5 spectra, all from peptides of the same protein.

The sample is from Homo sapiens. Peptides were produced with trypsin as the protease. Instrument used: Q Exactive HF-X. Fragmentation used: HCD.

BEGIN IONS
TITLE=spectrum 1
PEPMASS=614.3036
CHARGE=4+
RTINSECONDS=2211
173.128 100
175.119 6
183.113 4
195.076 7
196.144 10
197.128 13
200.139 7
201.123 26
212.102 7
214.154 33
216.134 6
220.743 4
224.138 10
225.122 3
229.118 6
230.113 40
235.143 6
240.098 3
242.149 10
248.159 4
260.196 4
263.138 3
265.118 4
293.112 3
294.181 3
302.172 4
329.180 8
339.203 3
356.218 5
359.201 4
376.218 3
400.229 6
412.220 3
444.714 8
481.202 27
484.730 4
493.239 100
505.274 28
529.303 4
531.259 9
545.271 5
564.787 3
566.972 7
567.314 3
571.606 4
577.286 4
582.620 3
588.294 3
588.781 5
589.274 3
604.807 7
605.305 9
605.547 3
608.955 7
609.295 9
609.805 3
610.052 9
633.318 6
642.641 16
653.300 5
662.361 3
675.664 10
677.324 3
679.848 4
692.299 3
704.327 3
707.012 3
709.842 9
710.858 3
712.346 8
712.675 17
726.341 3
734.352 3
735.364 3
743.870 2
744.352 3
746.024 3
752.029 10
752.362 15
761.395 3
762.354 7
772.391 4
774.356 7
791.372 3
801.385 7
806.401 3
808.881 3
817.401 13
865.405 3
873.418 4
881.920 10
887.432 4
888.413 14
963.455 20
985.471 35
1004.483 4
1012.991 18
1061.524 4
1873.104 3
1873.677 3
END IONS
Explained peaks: 248.16 y2+ +TK; 376.22 y3+ +Q; 633.32 y5+ +QE; 762.35 y6+ +E; 1004.48 y8+ +NK; 1061.52 y9+ +G; 531.26 y9++; 588.78 y10++ +D; 653.30 y11++ +E; 709.84 y12++ +L; 817.40 y14++ +SK; 545.27 y14+++; 881.92 y15++ +E; 588.29 y15+++; 963.46 y16++ +Y; 642.64 y16+++; 1012.99 y17++ +V; 675.66 y17+++; 752.03 y19+++ +TQ; 201.12 b2+ +SL; 302.17 b3+ +T; 529.30 b5+ +QV; 744.35 y6-H2O+; 873.42 y7-NH3+; 808.88 y14-NH3++; 183.11 b2-H2O+; 412.22 b4-H2O+; 774.36 b14-NH3++; 173.13 a2+; 609.81 prec-H2O++++; 610.05 prec-NH3++++; 329.18 int TQV; 752.36 y19+++ 13C
Putative peptide: SLTQVYESKLEDGNKEQEQTK
Certainty: 0.99

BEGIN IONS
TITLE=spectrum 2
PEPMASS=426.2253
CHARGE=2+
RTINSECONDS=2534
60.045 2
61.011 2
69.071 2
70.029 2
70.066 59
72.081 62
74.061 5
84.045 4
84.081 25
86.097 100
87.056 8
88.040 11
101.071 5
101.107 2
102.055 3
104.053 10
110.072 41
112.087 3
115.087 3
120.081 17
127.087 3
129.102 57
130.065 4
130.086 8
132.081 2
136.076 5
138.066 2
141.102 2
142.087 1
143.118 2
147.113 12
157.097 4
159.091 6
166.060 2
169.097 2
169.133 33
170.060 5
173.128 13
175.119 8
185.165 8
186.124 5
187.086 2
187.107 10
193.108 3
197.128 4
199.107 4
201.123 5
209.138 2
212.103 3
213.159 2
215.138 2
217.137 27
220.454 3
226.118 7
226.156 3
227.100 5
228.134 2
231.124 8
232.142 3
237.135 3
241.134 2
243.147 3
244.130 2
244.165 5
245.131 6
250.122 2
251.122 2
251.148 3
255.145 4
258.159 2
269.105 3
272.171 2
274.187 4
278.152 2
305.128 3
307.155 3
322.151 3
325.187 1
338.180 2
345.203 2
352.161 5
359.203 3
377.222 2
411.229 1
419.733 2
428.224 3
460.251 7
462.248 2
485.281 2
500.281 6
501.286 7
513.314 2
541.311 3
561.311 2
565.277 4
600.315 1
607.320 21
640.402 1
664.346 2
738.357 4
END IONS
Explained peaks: 175.12 y1+ +R; 272.17 y2+ +P; 359.20 y3+ +S; 460.25 y4+ +T; 607.32 y5+ +F; 738.36 y6+ +M; 245.13 b2+ +LM; 255.15 y2-NH3+; 217.14 a2+; 60.05 Imm-S; 70.07 Imm-P; 74.06 Imm-T; 86.10 Imm-L/I; 104.05 Imm-M; 112.09 Imm-R-NH3; 120.08 Imm-F
Putative peptide: LMFTSPR
Certainty: 0.99

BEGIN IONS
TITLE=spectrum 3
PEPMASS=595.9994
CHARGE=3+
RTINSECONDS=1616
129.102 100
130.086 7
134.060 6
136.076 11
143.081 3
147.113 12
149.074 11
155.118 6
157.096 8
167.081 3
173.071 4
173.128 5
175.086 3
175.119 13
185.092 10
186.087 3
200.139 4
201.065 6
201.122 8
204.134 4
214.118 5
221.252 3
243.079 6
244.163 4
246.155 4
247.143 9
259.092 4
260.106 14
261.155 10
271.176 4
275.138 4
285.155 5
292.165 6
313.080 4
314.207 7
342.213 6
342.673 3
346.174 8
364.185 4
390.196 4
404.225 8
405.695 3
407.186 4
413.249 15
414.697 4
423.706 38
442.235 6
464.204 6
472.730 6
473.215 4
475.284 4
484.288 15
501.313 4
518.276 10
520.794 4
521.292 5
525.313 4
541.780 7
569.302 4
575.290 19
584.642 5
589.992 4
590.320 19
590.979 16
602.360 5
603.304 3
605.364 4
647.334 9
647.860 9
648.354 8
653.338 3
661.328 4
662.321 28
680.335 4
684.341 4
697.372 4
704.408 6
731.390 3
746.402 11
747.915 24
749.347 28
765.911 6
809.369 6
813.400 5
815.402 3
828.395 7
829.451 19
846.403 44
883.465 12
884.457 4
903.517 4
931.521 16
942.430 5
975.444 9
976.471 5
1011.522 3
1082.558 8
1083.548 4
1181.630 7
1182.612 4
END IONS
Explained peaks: 147.11 y1+ +K; 204.13 y2+ +G; 261.16 y3+ +G; 390.20 y4+ +E; 647.33 y6+ +EK; 746.40 y7+ +V; 883.47 y8+ +H; 442.24 y8++; 1011.52 y9+ +Q; 1082.56 y10+ +A; 541.78 y10++; 1181.63 y11+ +V; 647.86 y12++ +I; 704.41 y13++ +L; 747.92 y14++ +S; 829.45 y15++ +Y; 292.17 b2+ +KY; 605.36 b5+ +SLI; 903.52 b8+ +VAQ; 520.79 b9++ +H; 129.10 y1-H2O+; 130.09 y1-NH3+; 275.14 b2-NH3+; 589.99 prec-H2O+++; 590.32 prec-NH3+++; 314.21 int SLI; 346.17 int YSL-H2O; 364.19 int YSL; 136.08 Imm-Y
Putative peptide: KYSLIVAQHVEKEGGK
Certainty: 0.99

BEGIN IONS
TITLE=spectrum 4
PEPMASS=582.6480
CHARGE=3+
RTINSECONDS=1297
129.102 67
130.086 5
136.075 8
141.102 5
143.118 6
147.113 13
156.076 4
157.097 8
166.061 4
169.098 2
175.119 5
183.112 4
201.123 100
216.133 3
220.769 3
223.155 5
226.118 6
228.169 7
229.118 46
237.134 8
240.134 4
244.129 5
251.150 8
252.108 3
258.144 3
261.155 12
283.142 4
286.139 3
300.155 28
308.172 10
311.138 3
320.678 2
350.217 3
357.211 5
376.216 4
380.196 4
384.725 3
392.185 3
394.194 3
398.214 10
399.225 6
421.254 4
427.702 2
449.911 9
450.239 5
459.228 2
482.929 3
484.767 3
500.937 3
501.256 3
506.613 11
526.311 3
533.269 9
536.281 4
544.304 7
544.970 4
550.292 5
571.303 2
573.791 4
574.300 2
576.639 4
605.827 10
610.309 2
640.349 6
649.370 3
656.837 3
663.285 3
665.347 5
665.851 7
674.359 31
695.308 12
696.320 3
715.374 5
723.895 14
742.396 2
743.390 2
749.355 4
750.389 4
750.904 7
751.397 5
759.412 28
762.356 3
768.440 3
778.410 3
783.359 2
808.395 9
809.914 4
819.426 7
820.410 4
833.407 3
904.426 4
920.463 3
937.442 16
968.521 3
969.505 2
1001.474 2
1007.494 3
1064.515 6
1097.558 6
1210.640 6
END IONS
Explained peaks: 147.11 y1+ +K; 261.16 y2+ +N; 398.21 y3+ +H; 526.31 y4+ +K; 640.35 y5+ +N; 320.68 y5++; 768.44 y6+ +K; 384.73 y6++; 968.52 y8+ +AE; 484.77 y8++; 1097.56 y9+ +E; 1210.64 y10+ +L; 605.83 y10++; 674.36 y11++ +H; 723.90 y12++ +V; 482.93 y12+++; 759.41 y13++ +A; 506.61 y13+++; 544.30 y14+++ +L; 229.12 b2+ +DL; 300.16 b3+ +A; 399.23 b4+ +V; 536.28 b5+ +H; 649.37 b6+ +L; 778.41 b7+ +E; 743.39 b13++; 129.10 y1-H2O+; 130.09 y1-NH3+; 244.13 y2-NH3+; 376.22 y6-NH3++; 665.35 y11-H2O++; 715.37 y12-NH3++; 750.90 y13-NH3++; 665.85 b12-H2O++; 201.12 a2+; 576.64 prec-H2O+++; 223.16 int HL-CO; 237.13 int VH; 240.13 int EK-H2O; 251.15 int HL; 252.11 int HN; 258.14 int EK; 308.17 int AVH; 350.22 int VHL; 421.25 int LAVH
Putative peptide: DLAVHLEAEKNKHNK
Certainty: 0.99

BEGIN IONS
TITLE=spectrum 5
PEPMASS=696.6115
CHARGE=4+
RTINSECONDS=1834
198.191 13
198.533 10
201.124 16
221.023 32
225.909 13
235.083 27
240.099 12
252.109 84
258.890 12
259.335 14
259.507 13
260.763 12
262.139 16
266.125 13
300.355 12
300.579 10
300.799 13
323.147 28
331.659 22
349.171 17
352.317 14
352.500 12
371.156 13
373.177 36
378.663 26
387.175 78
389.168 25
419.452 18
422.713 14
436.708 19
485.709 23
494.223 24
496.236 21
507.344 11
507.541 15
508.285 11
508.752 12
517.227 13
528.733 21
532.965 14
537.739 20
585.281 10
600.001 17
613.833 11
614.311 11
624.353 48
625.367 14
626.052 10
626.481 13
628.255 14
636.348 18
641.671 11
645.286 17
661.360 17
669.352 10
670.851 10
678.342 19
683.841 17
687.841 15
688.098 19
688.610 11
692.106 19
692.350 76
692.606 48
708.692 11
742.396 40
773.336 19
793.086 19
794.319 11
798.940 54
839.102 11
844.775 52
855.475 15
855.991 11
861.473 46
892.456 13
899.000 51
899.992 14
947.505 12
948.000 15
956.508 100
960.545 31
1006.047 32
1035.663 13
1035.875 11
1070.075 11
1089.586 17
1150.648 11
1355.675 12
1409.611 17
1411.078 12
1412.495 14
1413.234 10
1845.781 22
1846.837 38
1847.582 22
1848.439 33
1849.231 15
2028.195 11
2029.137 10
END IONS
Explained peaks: 661.36 y5+; 861.47 y7+ +SI; 960.55 y8+ +V; 1089.59 y9+ +E; 613.83 y10++ +H; 1355.68 y11+ +E; 678.34 y11++; 742.40 y12++ +K; 798.94 y13++ +I; 532.97 y13+++; 855.48 y14++ +I; 899.00 y15++ +S; 956.51 y16++ +D; 1006.05 y17++ +V; 1070.08 y18++ +Q; 844.78 y21+++ +HQQ; 252.11 b2+ +NH; 389.17 b3+ +H; 517.23 b4+ +Q; 645.29 b5+ +Q; 323.15 b5++; 773.34 b6+ +Q; 387.18 b6++; 436.71 b7++ +V; 494.22 b8++ +D; 537.74 b9++ +S; 669.35 y11-H2O++; 947.51 y16-H2O++; 948.00 y16-NH3++; 235.08 b2-NH3+; 371.16 b3-H2O+; 628.26 b5-NH3+; 378.66 b6-NH3++; 485.71 b8-NH3++; 528.73 b9-H2O++; 585.28 b10-H2O++; 692.11 prec-H2O++++; 692.35 prec-NH3++++; 201.12 int SI; 266.13 int HQ; 508.29 int IKEH; 692.61 prec-NH3++++ 13C
Putative peptide: NHHQQQVDSIIKEHEVSIQRTEK
Certainty: 0.99

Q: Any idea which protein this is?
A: Golgin subfamily A member 4 (GOLGA4, Q13439).